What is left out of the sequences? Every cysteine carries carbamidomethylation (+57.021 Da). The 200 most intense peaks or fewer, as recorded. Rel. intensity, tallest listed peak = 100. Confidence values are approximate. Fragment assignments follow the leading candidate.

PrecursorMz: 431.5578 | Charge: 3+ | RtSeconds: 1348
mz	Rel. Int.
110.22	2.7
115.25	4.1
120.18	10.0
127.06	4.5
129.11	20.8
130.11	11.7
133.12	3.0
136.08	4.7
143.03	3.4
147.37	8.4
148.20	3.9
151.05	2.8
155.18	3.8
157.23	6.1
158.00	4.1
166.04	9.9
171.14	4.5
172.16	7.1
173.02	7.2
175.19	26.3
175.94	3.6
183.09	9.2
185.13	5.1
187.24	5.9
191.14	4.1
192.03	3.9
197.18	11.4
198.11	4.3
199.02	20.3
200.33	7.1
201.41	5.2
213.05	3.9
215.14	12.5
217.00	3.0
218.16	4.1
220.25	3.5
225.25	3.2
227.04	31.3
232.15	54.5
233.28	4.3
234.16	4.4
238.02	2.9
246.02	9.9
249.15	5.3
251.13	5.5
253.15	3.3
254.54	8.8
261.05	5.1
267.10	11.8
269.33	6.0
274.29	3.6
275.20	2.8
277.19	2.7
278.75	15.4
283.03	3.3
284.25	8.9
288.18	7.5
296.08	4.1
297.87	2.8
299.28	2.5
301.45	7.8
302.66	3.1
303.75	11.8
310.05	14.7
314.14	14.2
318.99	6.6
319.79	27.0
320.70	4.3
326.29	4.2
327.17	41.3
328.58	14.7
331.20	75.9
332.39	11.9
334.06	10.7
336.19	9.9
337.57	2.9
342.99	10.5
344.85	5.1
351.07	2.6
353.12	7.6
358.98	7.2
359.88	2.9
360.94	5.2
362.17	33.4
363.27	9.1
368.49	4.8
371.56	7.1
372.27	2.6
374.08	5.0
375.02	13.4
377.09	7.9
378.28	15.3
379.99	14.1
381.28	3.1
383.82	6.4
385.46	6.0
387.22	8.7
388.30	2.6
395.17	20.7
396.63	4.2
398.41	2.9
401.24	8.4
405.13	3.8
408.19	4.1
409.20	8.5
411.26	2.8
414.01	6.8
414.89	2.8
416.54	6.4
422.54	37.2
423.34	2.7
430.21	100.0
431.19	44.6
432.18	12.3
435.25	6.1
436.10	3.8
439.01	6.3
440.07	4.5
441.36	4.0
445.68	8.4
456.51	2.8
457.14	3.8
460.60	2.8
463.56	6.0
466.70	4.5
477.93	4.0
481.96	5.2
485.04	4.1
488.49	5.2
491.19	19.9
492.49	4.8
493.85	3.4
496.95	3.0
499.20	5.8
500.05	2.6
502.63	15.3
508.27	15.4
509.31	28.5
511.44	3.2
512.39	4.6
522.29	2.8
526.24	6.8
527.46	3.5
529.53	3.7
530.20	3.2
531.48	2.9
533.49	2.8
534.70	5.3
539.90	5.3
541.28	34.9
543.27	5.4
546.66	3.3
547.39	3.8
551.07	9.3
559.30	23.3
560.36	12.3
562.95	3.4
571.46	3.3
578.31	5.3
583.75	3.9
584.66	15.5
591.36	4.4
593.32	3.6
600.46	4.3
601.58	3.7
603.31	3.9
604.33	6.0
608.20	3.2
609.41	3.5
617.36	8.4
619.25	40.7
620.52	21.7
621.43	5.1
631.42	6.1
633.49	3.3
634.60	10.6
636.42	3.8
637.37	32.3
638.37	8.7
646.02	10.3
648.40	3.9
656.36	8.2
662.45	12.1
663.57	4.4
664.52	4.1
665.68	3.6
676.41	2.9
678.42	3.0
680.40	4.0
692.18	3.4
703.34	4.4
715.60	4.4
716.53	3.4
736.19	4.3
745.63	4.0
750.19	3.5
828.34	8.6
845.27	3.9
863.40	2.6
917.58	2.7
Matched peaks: 175.19 y1, 215.14 a2 or y2-NH3, 232.15 y2, 331.20 y3, 362.17 b3-H2O, 363.27 b3-H2O 13C, 491.19 b4-H2O, 509.31 b4, 559.30 y5, 637.37 b5, 638.37 b5 13C, 656.36 y6, 863.40 b7
Peptide: EIHEQPEVVGR, probability 0.99
Elemental formula: C55H89N17O19 | Calculated mass: 1291.6521 Da | Matched intensity: 19% | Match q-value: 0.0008 | Protein match: Glutamine--fructose-6-phosphate aminotransferase [isomerizing] (glmS, A0AAX3WDS7) | Protein positions: 255-265 | Organism: Methylorubrum extorquens | Order not fixed by the main ion series: E1-E4

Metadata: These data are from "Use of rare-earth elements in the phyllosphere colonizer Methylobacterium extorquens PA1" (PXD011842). The sample was sourced from Methylorubrum extorquens PA1. Sample details: strain: PA1; material: bacterial cells. Enzymatic digestion was performed using trypsin. MS/MS on Orbitrap Fusion, fragmentation by HCD. Expect fragment mass errors of up to 0.5 m/z.